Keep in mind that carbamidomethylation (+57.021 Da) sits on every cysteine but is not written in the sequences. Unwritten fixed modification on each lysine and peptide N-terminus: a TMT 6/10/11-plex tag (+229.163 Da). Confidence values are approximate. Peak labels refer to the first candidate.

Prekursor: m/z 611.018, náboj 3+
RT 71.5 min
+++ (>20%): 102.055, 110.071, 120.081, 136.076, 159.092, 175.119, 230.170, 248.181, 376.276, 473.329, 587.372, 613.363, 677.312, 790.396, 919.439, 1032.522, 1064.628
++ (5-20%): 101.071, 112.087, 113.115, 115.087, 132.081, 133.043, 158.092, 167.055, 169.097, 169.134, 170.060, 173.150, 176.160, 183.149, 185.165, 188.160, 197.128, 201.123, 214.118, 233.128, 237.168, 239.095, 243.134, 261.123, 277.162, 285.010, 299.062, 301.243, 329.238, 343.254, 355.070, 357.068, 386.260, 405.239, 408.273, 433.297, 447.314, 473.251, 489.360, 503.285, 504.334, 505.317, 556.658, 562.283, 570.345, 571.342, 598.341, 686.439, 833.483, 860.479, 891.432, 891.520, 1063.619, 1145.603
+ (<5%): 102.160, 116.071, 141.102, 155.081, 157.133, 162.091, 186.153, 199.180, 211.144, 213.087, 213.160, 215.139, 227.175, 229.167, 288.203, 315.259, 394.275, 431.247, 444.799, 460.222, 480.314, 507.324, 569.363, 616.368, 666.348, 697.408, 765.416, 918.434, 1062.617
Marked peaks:
m/z 376.276: y1 +K
m/z 473.329: y2 +P
m/z 237.168: y2 2+
m/z 587.372: y3 +N
m/z 686.439: y4 +V
m/z 431.247: b2 +NS
m/z 562.283: b3 +M
m/z 677.312: b4 +D
m/z 790.396: b5 +L
m/z 919.439: b6 +E
m/z 1032.522: b7 +I
m/z 1145.603: b8 +I
m/z 570.345: y3-NH3
m/z 569.363: y8-NH3 2+
m/z 102.055: imm. E
m/z 230.170: whole tag
Proposed peptides:
1) NSMDLEIIVNPK, 0.99
Calculated monoisotopic mass: 1830.0327 Da | Explained intensity: 43% | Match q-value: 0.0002 | Observed mass: 1830.032 Da

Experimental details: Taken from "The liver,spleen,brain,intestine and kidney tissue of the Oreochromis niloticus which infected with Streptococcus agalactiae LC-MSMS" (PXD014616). Origin (species): Oreochromis niloticus niloticus. The proteins had been digested by trypsin. Spectra were acquired by HCD fragmentation; the instrument was Q Exactive.